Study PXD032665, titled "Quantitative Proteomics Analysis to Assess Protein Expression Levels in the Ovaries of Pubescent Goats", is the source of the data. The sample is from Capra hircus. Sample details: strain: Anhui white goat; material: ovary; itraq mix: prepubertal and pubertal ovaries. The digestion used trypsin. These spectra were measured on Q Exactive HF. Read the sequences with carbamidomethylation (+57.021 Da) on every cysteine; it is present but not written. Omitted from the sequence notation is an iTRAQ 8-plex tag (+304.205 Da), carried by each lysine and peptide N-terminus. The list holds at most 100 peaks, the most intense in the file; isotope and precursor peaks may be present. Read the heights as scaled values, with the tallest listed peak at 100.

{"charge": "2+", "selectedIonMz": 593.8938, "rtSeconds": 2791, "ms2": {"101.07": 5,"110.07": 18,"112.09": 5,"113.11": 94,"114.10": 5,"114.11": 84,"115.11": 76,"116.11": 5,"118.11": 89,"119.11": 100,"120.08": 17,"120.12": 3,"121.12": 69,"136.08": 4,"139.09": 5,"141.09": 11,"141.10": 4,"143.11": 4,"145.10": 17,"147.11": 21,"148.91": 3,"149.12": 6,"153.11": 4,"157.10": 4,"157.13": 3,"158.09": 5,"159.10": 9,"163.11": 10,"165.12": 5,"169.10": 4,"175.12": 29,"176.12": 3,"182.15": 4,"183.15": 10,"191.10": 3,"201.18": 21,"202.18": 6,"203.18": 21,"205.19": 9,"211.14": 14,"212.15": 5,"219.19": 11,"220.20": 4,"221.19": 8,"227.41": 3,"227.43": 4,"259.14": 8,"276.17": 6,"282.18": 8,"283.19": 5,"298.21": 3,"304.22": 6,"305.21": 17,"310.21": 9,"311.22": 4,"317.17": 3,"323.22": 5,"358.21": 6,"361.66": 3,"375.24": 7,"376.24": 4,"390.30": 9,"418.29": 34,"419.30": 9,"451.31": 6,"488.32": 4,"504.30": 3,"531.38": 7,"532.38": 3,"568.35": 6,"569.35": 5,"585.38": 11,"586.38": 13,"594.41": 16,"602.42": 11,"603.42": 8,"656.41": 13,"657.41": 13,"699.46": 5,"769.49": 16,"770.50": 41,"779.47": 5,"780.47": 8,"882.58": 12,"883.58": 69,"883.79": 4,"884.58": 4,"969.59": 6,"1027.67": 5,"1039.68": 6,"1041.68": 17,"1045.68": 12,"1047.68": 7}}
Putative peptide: IIAPLVTR, 0.99
Mods: only the fixed ones
Molecular formula: C48[13C]7H99N14[15N]O13
Precursor mass error: -1.8 ppm
Explained intensity: 57%
Stretches of unproven order: none
Peak labels: 119.11 (reporter); 113.11 (reporter); 118.11 (reporter); 114.11 (reporter); 115.11 (reporter); 121.12 (reporter); 418.29 (b1); 175.12 (y1); 769.49 (y7); 656.41 (y6); 585.38 (y5); 602.42 (b3); 310.21 (internal PLV); 419.30 (b1 iso1); 390.30 (a1); 259.14 (y2-NH3); 282.18 (internal IAP); 603.42 (b3 iso1); 531.38 (b2); 375.24 (y3); 568.35 (y5-NH3); 276.17 (y2); 358.21 (y3-NH3); 699.46 (b4); 116.11 (reporter); 158.09 (y1-NH3); 112.09 (Imm-R-NH3); 488.32 (y4); 311.22 (internal PLV iso1); 376.24 (y7-H2O²⁺); 120.12 (reporter); 532.38 (b2 iso1); 176.12 (y1 iso1)